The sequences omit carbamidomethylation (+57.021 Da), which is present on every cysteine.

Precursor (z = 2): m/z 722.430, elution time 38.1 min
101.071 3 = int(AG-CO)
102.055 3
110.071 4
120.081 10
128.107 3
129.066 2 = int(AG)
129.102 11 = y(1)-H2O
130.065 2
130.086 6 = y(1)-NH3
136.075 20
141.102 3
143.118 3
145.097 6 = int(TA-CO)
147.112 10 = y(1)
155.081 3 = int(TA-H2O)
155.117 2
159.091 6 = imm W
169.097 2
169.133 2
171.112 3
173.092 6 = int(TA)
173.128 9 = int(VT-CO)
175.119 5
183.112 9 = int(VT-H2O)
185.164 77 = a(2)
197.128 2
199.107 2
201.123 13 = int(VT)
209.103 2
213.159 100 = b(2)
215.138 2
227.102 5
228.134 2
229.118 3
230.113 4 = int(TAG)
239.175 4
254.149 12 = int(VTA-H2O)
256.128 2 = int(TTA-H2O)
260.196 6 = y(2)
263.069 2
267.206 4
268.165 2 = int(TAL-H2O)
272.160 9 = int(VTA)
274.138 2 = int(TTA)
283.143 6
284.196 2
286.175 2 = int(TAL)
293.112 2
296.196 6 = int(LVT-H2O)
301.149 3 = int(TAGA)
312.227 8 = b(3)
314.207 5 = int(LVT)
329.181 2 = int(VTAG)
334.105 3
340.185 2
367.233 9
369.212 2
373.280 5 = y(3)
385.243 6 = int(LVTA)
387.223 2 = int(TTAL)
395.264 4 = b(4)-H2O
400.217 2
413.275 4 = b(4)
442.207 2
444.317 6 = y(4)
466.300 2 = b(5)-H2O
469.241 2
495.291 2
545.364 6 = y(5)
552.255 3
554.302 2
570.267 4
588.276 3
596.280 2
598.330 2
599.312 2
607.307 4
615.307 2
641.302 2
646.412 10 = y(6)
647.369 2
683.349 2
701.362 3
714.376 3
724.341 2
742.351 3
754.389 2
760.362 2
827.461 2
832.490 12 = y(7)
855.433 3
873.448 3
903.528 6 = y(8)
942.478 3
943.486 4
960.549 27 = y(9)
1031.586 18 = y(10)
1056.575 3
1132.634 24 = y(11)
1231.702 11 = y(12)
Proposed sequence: VLVTAGAWTTALLK
Conf.: 99%
Other possibilities: none found
Mods: none | Formula: C68H114N16O18 | Calculated mass: 1442.8497 Da | Explained intensity: 72% | Backbone bonds with an ion: 12 of 13 | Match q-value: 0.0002 | Organism: Coprothermobacter proteolyticus | Observed mass: 1442.845 Da

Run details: Conditions of this sample: organism: SEM1b microbial consortium (Ruminiclostridium thermocellum, Coprothermobacter proteolyticus, Methanothermobacter thermautotrophicus and others); material: cells from culture; medium: spruce cellulose medium; time: 18 h. Proteolytic enzyme: trypsin. Measured on Q Exactive (HCD).